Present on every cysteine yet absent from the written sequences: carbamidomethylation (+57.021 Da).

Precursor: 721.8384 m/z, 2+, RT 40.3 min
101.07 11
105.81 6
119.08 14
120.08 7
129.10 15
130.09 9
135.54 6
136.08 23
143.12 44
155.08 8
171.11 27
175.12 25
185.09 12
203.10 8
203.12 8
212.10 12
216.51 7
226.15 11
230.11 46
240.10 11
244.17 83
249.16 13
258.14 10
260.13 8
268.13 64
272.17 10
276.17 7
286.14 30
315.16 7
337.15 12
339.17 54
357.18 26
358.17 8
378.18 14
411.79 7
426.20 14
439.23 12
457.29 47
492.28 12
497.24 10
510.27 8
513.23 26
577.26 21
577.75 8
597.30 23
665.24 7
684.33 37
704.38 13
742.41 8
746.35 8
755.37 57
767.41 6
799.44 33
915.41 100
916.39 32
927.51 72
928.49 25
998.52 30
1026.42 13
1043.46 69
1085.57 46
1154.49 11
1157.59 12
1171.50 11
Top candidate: GITQQCASSAYTR
Reliability: 0.99
Mods: only the fixed ones | Precursor mass error: +0.2 ppm | Backbone bonds with an ion: 11 of 12 | From protein: Basement membrane-specific heparan sulfate proteoglycan core protein (HSPG2, P98160) | Position in protein: 1329-1341 | Residues the ladder does not order: G1-I2
Peak annotations:
  175.12 y1
  276.17 y2
  439.23 y3
  510.27 y4
  597.30 y5
  684.33 y6
  755.37 y7
  378.18 y7²⁺
  915.41 y8
  1043.46 y9
  1171.50 y10
  171.11 b2
  1026.42 y9-NH3
  513.23 y9-H2O²⁺
  1154.49 y10-NH3
  577.26 y10-H2O²⁺
  577.75 y10-NH3²⁺
  916.39 b9-NH3
  143.12 a2
  244.17 a3
  212.10 int(TQ-H2O)
  230.11 int(TQ)
  358.17 int(TQQ)
  101.07 imm(Q)
  136.08 imm(Y)

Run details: Source species: Homo sapiens. Recorded for this sample: material: omental adipose tissue; method: label-free, Q Exactive. MS2 fragmentation method: HCD.